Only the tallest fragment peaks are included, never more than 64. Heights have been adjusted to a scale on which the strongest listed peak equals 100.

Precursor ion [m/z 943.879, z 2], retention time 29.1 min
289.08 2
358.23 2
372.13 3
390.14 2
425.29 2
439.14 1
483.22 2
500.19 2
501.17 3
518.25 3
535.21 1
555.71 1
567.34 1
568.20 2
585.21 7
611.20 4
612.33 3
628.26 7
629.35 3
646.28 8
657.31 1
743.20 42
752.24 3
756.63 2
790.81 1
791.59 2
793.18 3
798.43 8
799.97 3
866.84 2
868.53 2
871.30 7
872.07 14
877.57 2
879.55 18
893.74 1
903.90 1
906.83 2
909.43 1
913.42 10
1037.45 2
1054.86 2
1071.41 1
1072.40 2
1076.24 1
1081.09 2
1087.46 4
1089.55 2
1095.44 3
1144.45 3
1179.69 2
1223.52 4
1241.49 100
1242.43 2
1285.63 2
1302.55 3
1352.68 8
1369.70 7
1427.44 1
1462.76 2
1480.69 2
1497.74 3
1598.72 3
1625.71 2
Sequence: C(pam)NTQQPGC(cam)ENVC(cam)YDK
Assignment confidence: 0.75
Peak identities: b2+ 289.08, b3-H2O+ 372.13, b3+ 390.14, y3+ 425.29, b4-H2O+ 500.19, b4-NH3+ 501.17, b4+ 518.25, y4+ 585.21, b5-H2O+ 628.26, b5+ 646.28, b6+ 743.20, y6+ 798.43, y13++ 799.97, y7-H2O+ 909.43, b9-H2O+ 1071.41, b9-NH3+ 1072.40, y8+ 1087.46, b9+ 1089.55, y9+ 1144.45, y10-H2O+ 1223.52, y10+ 1241.49, y10+ 13C 1242.43, b11+ 1302.55, y11-NH3+ 1352.68, y11+ 1369.70, b12+ 1462.76, y12-NH3+ 1480.69, y12+ 1497.74, y13+ 1598.72

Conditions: The study covers Mus musculus and Rattus norvegicus. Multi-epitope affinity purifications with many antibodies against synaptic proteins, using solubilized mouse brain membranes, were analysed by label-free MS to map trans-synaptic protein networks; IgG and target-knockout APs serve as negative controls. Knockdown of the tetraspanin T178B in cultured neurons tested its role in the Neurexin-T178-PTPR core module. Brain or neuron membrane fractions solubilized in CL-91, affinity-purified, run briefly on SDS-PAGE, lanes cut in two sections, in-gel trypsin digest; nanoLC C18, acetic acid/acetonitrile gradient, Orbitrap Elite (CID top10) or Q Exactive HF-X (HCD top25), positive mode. Experimental condition: material: brain membrane fraction; treatment: affinity purification with anti-XKR6; method: Orbitrap Elite, CID top10. The digestion used trypsin. Fragment tolerance: 0.5 m/z.